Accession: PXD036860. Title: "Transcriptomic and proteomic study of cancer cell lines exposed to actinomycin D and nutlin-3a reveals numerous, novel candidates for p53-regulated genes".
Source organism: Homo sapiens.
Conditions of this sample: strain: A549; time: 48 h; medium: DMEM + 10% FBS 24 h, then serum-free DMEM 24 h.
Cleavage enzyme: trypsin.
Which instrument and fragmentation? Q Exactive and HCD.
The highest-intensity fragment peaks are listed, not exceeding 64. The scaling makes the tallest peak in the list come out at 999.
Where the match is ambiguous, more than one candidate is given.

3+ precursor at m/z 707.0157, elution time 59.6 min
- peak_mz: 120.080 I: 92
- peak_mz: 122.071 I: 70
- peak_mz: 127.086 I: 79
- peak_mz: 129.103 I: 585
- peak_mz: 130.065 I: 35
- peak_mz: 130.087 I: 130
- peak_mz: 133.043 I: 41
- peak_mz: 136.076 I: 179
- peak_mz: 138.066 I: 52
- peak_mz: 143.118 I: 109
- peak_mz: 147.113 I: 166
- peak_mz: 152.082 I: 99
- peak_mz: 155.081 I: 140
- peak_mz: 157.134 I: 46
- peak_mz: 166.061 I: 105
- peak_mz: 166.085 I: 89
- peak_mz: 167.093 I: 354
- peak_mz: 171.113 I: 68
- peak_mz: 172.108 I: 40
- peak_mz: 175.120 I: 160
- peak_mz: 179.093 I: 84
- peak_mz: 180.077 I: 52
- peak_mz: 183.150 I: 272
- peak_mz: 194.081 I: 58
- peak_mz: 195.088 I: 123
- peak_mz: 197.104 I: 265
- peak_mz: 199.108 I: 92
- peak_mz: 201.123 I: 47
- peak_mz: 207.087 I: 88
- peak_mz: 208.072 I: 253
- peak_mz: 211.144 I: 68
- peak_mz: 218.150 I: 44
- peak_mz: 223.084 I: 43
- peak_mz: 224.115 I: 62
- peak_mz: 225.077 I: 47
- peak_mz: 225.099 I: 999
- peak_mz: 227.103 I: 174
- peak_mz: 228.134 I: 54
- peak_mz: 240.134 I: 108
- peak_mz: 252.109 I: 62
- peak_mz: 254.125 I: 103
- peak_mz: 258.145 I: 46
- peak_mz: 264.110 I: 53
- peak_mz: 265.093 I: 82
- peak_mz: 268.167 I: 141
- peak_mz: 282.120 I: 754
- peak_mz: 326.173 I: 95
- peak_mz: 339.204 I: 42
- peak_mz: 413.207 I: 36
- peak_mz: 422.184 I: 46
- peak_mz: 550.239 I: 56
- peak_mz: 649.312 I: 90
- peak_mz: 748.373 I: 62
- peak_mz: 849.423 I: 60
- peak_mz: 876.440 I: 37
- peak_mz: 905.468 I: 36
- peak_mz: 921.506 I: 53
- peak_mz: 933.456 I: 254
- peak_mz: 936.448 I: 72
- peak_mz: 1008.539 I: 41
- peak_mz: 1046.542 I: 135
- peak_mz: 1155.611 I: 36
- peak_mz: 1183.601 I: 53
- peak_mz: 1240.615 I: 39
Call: (+57.02)-SHPEVSIEHLGQVVQC(+57.02)SR (0.35); or SH(+57.02)PEVSIEHLGQVVQC(+57.02)SR (0.15); or SHPEVSIE(+57.02)HLGQVVQC(+57.02)SR (0.05); or SHPE(+57.02)VSIEHLGQVVQC(+57.02)SR (0.05)
Observed mass: 2118.025 Da
Matched peaks, assuming the first: y1 (175.120), y3 (422.184), y4 (550.239), y5 (649.312), y6 (748.373), y7 (876.440), y8 (933.456), y9 (1046.542), y10 (1183.601), b2 (282.120), b8 (936.448), b15(2+) (849.423), b2-18 (264.110), a2 (254.125), int. PEV (326.173), int. PEVS (413.207), immonium C(cam) (133.043)